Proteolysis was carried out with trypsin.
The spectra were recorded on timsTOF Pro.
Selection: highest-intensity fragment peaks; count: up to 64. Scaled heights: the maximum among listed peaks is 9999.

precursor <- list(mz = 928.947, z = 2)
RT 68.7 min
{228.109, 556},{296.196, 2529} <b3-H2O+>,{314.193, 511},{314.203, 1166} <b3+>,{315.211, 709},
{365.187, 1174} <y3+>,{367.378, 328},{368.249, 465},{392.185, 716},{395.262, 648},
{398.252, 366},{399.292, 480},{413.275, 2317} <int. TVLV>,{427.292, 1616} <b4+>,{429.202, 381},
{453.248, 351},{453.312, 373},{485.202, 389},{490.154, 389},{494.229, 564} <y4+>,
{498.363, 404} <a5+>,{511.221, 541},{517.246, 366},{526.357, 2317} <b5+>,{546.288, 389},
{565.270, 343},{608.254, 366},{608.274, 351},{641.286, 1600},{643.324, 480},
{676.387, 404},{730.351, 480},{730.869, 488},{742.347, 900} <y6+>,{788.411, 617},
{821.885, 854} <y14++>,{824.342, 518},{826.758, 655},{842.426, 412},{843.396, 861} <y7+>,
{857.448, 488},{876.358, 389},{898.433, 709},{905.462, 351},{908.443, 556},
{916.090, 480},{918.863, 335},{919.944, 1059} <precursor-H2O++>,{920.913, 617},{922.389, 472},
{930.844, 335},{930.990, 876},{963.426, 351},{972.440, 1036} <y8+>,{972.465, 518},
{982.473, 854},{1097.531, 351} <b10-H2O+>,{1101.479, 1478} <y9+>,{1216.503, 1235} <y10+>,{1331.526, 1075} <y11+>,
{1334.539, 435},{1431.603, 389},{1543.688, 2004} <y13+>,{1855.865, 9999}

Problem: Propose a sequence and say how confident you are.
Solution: ITVLVDDEETTFEMSK
Assignment confidence: 0.99

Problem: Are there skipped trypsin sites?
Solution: It has none.

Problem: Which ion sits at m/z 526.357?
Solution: At m/z 526.357: b5+, corresponding to the first 5 residues (ITVLV), charge 1+.

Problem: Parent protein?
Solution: Ring-1,2-phenylacetyl-CoA epoxidase subunit PaaE (SAMN05444388_101898, A0A1M5HKE0), residues 262 to 277.

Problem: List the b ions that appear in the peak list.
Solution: b3, b4 and b5.